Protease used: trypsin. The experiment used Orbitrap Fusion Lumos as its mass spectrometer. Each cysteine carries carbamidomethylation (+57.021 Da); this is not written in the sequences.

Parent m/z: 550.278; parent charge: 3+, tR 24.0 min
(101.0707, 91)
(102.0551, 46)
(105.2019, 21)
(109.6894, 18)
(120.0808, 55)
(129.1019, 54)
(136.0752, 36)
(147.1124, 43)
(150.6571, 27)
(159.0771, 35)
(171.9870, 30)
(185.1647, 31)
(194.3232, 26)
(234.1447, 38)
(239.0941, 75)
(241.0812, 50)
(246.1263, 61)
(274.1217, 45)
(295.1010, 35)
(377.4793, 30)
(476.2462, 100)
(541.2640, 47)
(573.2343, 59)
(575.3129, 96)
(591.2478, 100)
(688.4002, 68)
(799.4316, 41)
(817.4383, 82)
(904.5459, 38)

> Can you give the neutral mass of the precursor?
M = (m/z − 1.00728) × 3 = 1647.812 Da.

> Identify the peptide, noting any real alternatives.
1. CITDTLQELVNQSK | 0.99

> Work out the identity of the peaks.
101.0707 is Q immonium; 102.0551 is E immonium; 129.1019 is y1-H2O; 147.1124 is y1; 234.1447 is y2; 246.1263 is a2; 274.1217 is b2; 476.2462 is y4; 573.2343 is b5-H2O; 575.3129 is y5; 591.2478 is b5; 688.4002 is y6; 799.4316 is y7-H2O; 817.4383 is y7

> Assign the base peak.
m/z 476.2462 is identified as y4, representing the last 4 residues (NQSK), charge 1+.

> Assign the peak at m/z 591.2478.
That peak, m/z 591.2478, is b5: the first 5 residues (CITDT), charge 1+.

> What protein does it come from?
Nuclear pore complex protein Nup155 (nup155.L, Q7ZWL0), residues 971 to 984.